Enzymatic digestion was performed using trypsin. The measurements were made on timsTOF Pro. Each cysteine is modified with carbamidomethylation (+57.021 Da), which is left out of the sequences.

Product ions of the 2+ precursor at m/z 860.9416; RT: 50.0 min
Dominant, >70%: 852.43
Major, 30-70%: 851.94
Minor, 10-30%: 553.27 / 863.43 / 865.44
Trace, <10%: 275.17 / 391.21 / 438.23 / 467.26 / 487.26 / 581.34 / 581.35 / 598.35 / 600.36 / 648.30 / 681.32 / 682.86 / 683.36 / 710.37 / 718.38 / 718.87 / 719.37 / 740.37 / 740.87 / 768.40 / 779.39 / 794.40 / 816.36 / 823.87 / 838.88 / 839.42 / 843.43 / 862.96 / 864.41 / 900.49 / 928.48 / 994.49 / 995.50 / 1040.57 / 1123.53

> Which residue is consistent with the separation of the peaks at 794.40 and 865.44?
The residue mass of alanine (A) is 71.04, which matches the gap of 71.04.

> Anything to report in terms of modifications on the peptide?
None to report.

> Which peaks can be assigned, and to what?
  275.17 y2+
  438.23 y3+
  553.27 y4+
  681.32 y5+
  794.40 y6+
  865.44 y7+
  994.49 y8+
  1123.53 y9+
  682.86 y11++
  740.37 y12++
  598.35 b5+
  1040.57 b9+
  467.26 b4-H2O+
  581.34 b5-NH3+
  710.37 b6-NH3+
  839.42 b7-NH3+
  779.39 b13-NH3++
  851.94 precursor-H2O++
  852.43 precursor-NH3++
  740.87 y12++ M+1

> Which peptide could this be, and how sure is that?
#1 QIDKLEEALQDYQK (99%)

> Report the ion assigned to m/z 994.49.
You are looking at y8+ at m/z 994.49, which corresponds to the last 8 residues (EALQDYQK), charge 1+.

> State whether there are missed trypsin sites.
Count: 1. Location: after K4.

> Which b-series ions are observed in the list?
b5 and b9.